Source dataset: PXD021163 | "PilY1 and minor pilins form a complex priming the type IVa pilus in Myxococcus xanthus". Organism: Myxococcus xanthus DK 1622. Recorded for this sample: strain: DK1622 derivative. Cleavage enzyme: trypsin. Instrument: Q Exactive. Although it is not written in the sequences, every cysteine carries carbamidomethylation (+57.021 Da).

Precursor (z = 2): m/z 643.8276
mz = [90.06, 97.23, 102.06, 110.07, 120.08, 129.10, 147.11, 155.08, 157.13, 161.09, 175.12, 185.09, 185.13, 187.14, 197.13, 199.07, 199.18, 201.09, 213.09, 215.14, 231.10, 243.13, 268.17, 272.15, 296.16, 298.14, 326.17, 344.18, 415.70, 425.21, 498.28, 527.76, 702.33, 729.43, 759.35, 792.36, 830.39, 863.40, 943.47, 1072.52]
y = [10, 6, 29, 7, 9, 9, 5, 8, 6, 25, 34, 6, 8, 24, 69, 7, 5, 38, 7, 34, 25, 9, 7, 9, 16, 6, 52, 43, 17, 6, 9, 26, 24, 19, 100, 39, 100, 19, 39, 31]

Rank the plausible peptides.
{"LTELAGGGHFER": 0.99}

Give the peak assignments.
102.06 = imm. E, 110.07 = imm. H, 120.08 = imm. F, 157.13 = int LA-CO, 175.12 = y_1, 185.13 = int LA, 187.14 = a_2, 197.13 = b_2-H2O, 213.09 = int TE-H2O, 215.14 = b_2, 231.10 = int TE, 243.13 = int EL, 326.17 = b_3-H2O, 344.18 = b_3, 415.70 = y_8^2, 527.76 = y_10-H2O^2, 702.33 = y_6, 759.35 = y_7, 830.39 = y_8, 943.47 = y_9, 1072.52 = y_10